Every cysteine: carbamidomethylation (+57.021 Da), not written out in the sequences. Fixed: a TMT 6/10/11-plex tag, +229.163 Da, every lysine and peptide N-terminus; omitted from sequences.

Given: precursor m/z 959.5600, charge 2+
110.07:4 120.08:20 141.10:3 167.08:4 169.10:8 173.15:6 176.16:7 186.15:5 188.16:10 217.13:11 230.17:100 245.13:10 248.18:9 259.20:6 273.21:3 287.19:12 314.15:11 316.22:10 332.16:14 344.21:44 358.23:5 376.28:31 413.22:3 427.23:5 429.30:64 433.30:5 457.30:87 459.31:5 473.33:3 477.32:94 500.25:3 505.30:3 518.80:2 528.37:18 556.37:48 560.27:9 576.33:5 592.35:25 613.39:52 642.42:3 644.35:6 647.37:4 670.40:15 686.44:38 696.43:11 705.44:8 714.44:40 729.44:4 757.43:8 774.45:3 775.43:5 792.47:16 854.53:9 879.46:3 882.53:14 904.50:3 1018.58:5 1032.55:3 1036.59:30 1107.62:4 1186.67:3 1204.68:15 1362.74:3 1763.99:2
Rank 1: GGLVGTPAPFSIDTK 0.99
Modifications: only the fixed ones | Calculated mass: 1917.0977 Da | Precursor mass error: +4.0 ppm | Intensity explained: 87% | Protein: Filamin-C (Flnc, Q8VHX6) | Protein positions: 1075-1089 | Protein's organism: Mus musculus | Measured neutral mass: 1917.105 Da
Annotation: tag ion at 230.17, y_2 at 477.32, b_3 at 457.30, a_3 at 429.30, b_5 at 613.39, b_4 at 556.37, b_2 at 344.21, b_6 at 714.44, a_6 at 686.44, y_1 at 376.28, y_7 at 1036.59, y_3 at 592.35, imm F at 120.08, a_4 at 528.37, y_5 at 792.47, y_9 at 1204.68, int. PFS at 332.16, b_8 at 882.53, b_1 at 287.19, b_6-H2O at 696.43, int. PFS-H2O at 314.15, int. PF-CO at 217.13, int. PF at 245.13, a_2 at 316.22, int. PFSID at 560.27, a_8 at 854.53, y_4 at 705.44, int. PA at 169.10, a_1 at 259.20, y_2-H2O at 459.31, y_7-H2O at 1018.58, y_8 at 1107.62, int. PA-CO at 141.10, y_11 at 1362.74, int. PAPF at 413.22, y_5-H2O at 774.45, y_9-H2O at 1186.67, int. PAPFS at 500.25, y_7²⁺ at 518.80

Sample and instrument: Species: Mus musculus. Sample conditions: material: skeletal muscle. The protein sample was treated with trypsin for digestion. The data come from Q Exactive HF.